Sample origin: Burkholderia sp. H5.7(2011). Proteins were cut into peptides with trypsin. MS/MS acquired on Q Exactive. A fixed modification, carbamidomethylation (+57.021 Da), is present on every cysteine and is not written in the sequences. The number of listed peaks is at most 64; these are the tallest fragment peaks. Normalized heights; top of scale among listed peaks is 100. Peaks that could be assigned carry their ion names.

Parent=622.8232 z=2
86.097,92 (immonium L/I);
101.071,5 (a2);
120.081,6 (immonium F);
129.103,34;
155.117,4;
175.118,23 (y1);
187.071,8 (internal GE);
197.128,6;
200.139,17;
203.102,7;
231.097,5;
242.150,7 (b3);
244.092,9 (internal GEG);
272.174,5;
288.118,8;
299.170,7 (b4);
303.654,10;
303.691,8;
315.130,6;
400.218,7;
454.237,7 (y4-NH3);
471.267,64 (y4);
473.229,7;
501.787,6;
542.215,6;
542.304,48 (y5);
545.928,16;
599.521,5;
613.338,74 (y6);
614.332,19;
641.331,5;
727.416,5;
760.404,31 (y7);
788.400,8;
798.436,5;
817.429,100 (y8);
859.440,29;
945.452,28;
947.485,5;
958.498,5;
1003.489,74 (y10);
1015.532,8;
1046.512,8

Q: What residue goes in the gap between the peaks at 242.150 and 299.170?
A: The difference is 57.020, which corresponds to glycine (G), residue mass 57.021.

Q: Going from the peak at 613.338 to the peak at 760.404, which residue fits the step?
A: The gap is 147.066, which matches phenylalanine (F), residue mass 147.068.

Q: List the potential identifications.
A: GALGEGFAAPAQR (prob. 99%)

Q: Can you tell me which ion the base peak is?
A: Assignment for m/z 817.429: y8, i.e. the last 8 residues (GFAAPAQR), charge 1+.

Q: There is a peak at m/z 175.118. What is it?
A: That peak, m/z 175.118, is y1: the last residue (R), charge 1+.

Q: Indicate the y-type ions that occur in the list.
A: y1, y4, y5, y6, y7, y8 and y10.